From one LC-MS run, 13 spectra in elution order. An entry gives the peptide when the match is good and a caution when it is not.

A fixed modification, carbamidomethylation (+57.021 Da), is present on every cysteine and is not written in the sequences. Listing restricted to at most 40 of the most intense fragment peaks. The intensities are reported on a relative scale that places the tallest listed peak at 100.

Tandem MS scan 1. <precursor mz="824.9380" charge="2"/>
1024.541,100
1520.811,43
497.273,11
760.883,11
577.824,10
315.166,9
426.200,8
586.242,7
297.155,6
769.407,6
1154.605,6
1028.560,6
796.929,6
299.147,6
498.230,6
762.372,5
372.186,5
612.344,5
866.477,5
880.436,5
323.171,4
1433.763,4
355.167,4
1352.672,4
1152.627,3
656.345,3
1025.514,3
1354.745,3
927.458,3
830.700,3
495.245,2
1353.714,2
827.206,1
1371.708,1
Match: GAPAEAKPSALSAEPPR, probability 80%
Peak annotations: b4 297.155; b5 426.200; b11^2 497.273; y12^2 612.344; y6 656.345; y7 769.407; b10 880.436; y10 1024.541; y11 1152.627; y15 1520.811

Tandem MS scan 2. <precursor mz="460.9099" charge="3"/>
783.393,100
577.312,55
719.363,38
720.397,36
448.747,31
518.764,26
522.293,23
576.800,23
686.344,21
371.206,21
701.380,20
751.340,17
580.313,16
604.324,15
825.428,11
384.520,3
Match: EVAANLPHVM[Oxidation]QR, probability 35%
Peak annotations: y7^2 448.747; y10^2 576.800; b6-H2O 580.313; y5 686.344; y6 783.393

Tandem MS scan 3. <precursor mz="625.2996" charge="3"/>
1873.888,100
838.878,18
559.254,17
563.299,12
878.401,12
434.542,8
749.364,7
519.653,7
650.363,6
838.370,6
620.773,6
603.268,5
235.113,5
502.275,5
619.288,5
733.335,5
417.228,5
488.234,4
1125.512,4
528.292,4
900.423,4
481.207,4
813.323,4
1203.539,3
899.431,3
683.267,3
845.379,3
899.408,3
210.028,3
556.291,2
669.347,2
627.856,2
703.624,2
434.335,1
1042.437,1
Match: VVYGHLDDPEN[Deamidated]AEMKR, probability 95%
Peak annotations: y3-NH3 417.228; int. HLDD 481.207; y8^2 488.234; a5 528.292; b5 556.291; y14^3 559.254; y4 563.299; y10^2 603.268; prec-H2O^3 619.288; b11^2 620.773; y6 749.364; y14^2 838.370; y7 878.401; b8 899.431; b10 1125.512; prec 1873.888

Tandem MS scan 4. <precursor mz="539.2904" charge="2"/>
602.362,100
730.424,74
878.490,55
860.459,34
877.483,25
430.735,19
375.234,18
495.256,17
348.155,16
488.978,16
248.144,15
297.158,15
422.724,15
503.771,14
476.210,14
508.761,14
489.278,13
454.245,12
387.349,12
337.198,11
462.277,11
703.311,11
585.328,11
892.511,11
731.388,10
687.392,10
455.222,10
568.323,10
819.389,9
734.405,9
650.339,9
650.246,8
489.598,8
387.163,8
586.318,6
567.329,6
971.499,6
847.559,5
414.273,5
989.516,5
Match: AEFQLNTVR, probability 99%
Peak annotations: b3 348.155; y3 375.234; y7-NH3^2 430.735; b4 476.210; y4 489.278; y8-NH3^2 495.256; y8^2 503.771; y5-NH3 585.328; y5 602.362; y6 730.424; y7-NH3 860.459; y7 877.483; y8-NH3 989.516

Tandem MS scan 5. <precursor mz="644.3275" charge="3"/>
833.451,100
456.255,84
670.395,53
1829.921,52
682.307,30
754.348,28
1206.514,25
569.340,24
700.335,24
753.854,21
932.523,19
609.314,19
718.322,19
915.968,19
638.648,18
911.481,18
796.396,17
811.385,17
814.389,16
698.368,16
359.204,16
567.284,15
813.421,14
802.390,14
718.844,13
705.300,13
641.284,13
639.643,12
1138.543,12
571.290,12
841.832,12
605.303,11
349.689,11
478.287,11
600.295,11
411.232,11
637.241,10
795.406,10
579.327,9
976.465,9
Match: TPLLATKN[Deamidated]DYDTMYKR, probability 85%
Peak annotations: y5^2 349.689; prec-NH3^3 638.648; y5 698.368; y12^2 753.854; y7 976.465; y9 1206.514; y15 1829.921

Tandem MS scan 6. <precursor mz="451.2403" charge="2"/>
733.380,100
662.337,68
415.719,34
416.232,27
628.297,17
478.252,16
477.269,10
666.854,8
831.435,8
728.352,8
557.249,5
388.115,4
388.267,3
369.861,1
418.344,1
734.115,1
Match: APAW[Oxidation]WVR, probability 40%; alternatively APAWW[Oxidation]VR, probability 35%
Peak annotations (first sequence): y6^2 415.719; int. PAW[Oxidation]W 557.249; b5 628.297; y4 662.337; y5 733.380

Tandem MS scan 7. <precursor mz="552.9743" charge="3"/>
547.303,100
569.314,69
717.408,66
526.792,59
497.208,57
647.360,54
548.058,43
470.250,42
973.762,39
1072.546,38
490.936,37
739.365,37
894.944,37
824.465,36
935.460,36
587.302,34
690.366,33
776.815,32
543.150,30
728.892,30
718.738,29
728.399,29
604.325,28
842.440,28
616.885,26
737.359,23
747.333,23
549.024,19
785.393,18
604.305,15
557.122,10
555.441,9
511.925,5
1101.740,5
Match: VTNLREEPIQLMGR at M+1, probability 80%
Peak annotations: b8^2 470.250; b9^2 526.792; y5-NH3 587.302; y5 604.325; b11^2 647.360; y6 717.408; y12^2 728.399; b7 842.440; y9 1072.546

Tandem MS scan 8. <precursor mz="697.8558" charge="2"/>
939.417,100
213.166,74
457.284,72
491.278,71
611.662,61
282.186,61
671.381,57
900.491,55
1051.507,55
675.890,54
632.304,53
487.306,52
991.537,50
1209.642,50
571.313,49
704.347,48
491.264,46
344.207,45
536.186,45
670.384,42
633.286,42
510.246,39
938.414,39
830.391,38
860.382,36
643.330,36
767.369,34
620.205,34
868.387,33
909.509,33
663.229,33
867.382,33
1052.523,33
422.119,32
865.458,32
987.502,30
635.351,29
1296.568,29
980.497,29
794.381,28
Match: VLMLADGN[Deamidated]GQFTK, probability 50%; alternatively VLMLADGNGQ[Deamidated]FTK, probability 5%
Peak annotations (first sequence): b4 457.284; y8 867.382; y8 13C 868.387; y9 938.414; y10 1051.507

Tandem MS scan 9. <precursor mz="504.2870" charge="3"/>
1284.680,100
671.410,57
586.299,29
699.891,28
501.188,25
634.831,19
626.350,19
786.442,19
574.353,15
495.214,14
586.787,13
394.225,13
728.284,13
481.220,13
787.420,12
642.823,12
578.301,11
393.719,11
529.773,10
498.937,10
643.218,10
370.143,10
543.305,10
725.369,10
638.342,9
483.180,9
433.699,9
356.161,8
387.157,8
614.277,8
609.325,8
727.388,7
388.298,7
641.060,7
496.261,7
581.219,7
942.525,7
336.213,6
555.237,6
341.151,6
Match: LLLNN[Deamidated]GVDPADLKK, probability 55%; alternatively LLLN[Deamidated]NGVDPADLKK, probability 40%
Peak annotations (first sequence): y6^2 336.213; y3 388.298; y7^2 393.719; y5 574.353; y11^2 586.299; b6-NH3 609.325; b6 626.350; y6 671.410; y7 786.442; y9 942.525; y12 1284.680

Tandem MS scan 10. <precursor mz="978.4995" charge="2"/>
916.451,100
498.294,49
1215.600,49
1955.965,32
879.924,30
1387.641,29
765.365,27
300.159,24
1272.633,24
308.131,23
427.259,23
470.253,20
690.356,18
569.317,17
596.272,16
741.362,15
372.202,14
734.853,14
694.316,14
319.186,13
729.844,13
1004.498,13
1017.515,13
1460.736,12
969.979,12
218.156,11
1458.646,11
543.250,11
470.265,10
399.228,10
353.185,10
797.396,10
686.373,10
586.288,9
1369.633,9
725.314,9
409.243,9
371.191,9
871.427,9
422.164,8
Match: VVVEAAN[Deamidated]GPTTPEGDMVLR, probability 85%
Peak annotations: int. VEAA 371.191; b4-H2O 409.243; b4 427.259; b5 498.294; y6 690.356; y13^2 694.316; y14^2 729.844; y15^2 765.365; y8 916.451; prec-NH3^2 969.979; y9 1017.515; y11 1215.600; y12 1272.633; y13-H2O 1369.633; y13 1387.641; prec 1955.965

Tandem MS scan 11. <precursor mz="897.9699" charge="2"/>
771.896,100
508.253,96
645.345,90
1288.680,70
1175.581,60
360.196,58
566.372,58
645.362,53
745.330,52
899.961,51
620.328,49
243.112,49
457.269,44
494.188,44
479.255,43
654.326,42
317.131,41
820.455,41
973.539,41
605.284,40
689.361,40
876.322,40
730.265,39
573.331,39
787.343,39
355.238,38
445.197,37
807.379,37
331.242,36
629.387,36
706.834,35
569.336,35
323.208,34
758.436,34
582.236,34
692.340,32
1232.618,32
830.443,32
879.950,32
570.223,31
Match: YTLEISDGGTIN[Deamidated]AQALK, probability 50%; alternatively YTLEISDGGTINAQ[Deamidated]ALK, probability 25%
Peak annotations (first sequence): b3-H2O 360.196; int. EISD 445.197; int. TLEI 457.269; b5 620.328; y6 645.362; b6-H2O 689.361; y7 758.436; y10 973.539; y12 1175.581; y13 1288.680

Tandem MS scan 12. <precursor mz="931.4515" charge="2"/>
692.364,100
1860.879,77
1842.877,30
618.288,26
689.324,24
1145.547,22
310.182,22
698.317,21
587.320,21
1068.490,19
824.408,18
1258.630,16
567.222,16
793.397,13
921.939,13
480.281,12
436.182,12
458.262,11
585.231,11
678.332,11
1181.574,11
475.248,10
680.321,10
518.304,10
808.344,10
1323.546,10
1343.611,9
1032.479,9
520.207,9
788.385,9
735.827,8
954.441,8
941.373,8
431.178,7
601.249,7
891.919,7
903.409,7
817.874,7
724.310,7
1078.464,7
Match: EPGTSMLIEDVACPVDK at M+1, probability 99%
Peak annotations: y4 458.262; b6-H2O 585.231; y5 618.288; y6 689.324; b7-H2O 698.317; y7 788.385; y8 903.409; prec-H2O^2 921.939; y9 1032.479; y10 1145.547; y11 1258.630

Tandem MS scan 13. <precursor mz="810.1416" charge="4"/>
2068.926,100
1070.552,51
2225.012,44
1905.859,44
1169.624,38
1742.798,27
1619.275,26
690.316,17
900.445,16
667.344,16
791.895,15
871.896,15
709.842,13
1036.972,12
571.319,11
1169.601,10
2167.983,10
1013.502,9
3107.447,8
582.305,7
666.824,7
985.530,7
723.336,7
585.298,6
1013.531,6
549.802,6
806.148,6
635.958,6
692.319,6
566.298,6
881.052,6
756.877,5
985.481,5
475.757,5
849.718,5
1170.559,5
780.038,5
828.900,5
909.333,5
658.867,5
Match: ISRVEAEDVGVYYCAN[Deamidated]LQELPYTFGGGTK, probability 30%; alternatively ISRVEAEDVGVYYCANLQ[Deamidated]ELPYTFGGGTK, probability 15%; alternatively ISRVEAEDVGVYYCANLQELPYTFGGGTK at M+1, probability 10%
Peak annotations (first sequence): y6 566.298; y11^2 585.298; y7 667.344; b8 900.445; y11 1169.601; prec^2 1619.275; y28-NH3 3107.447

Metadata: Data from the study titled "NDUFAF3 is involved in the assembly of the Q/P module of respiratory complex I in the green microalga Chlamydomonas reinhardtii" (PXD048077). Species: Chlamydomonas reinhardtii. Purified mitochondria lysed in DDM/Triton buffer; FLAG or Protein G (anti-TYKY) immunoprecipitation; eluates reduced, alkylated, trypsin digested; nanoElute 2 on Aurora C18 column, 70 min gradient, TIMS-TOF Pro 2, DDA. The sample: material: purified mitochondria; extract: immunoprecipitation eluate. The digestion used trypsin. Acquisition instrument: Q Exactive.